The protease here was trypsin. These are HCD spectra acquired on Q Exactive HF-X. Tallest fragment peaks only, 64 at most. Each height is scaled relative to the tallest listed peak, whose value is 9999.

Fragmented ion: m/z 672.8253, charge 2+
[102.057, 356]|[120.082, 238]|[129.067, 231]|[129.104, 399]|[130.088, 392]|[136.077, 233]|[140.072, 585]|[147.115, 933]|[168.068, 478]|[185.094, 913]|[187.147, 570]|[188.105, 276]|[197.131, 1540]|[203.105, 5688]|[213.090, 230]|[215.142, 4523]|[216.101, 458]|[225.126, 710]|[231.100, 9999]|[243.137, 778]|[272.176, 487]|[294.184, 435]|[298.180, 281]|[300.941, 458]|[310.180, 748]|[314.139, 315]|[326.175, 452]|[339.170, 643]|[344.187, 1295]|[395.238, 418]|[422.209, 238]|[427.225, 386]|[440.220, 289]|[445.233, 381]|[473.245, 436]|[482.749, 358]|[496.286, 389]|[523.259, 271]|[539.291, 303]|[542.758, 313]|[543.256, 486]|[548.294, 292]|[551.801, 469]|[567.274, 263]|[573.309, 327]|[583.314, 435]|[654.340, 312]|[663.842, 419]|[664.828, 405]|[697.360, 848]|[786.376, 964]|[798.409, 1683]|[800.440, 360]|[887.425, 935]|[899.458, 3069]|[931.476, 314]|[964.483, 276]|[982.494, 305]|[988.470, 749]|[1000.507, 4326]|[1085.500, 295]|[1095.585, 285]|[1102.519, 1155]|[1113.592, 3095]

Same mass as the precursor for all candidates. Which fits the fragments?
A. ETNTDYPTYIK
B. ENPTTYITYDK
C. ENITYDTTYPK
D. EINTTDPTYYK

EINTTDPTYYK, listed as D. Matches among the b and y ions: 4 for A, 1 for B, 3 for C and 8 for D.

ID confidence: almost certain
Annotated peaks: 147.115 (y1), 310.180 (y2), 473.245 (y3), 786.376 (y6), 887.425 (y7), 988.470 (y8), 1102.519 (y9), 243.137 (b2), 129.104 (y1-18), 130.088 (y1-17), 1085.500 (y9-17), 542.758 (y9-18^2), 225.126 (b2-18), 339.170 (b3-18), 440.220 (b4-18), 102.057 (a1), 215.142 (a2), 314.139 (internal-TDP), 136.077 (immonium Y)